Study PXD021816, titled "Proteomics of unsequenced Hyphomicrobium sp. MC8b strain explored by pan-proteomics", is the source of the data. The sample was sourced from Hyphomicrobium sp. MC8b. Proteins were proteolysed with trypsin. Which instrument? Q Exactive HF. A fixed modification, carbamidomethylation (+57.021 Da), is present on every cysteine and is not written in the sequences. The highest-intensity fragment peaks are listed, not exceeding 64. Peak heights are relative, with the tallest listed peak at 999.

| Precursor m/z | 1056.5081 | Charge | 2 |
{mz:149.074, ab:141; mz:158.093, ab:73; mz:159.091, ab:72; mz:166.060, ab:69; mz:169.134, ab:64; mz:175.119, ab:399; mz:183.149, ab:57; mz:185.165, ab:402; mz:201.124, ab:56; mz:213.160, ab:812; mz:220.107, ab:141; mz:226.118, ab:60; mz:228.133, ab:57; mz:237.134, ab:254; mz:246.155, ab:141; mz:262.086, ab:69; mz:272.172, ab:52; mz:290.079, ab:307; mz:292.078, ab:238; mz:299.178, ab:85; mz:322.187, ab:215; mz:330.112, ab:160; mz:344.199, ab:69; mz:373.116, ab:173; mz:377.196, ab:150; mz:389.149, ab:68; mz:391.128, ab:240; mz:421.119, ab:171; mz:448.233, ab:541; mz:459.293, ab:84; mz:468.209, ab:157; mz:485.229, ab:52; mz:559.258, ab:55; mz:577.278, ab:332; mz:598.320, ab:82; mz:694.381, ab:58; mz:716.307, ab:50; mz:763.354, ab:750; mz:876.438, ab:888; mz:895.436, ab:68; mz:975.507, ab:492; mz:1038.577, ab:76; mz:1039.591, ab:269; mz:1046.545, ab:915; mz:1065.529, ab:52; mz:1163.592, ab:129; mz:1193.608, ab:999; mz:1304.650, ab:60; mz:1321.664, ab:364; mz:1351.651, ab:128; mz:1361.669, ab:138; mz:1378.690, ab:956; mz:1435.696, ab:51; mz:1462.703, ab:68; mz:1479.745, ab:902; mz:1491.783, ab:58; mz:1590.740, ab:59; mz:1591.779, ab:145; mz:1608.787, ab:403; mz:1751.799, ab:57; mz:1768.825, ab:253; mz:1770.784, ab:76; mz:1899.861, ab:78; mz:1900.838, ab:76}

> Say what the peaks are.
158.093 y1-NH3
159.091 Imm-W
175.119 y1
185.165 a2
213.160 b2
246.155 y2
262.086 internal-CE-CO
290.079 internal-CE
292.078 internal-MC
344.199 b3
373.116 internal-CET-H2O
377.196 y3
391.128 internal-CET
421.119 internal-MCE
448.233 y4
559.258 y5-H2O
577.278 y5
716.307 b6-H2O
763.354 y6
876.438 y7
975.507 y8
1046.545 y9
1193.608 y10
1304.650 y11-NH3
1321.664 y11
1361.669 y12-NH3
1378.690 y12
1462.703 y13-NH3
1479.745 y13
1591.779 y14-NH3
1608.787 y14
1751.799 y15-NH3
1768.825 y15
1899.861 y16

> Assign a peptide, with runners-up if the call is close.
VLMCETGQFAVLWEAMAR
Probability correct: 99%
Close rivals: n/a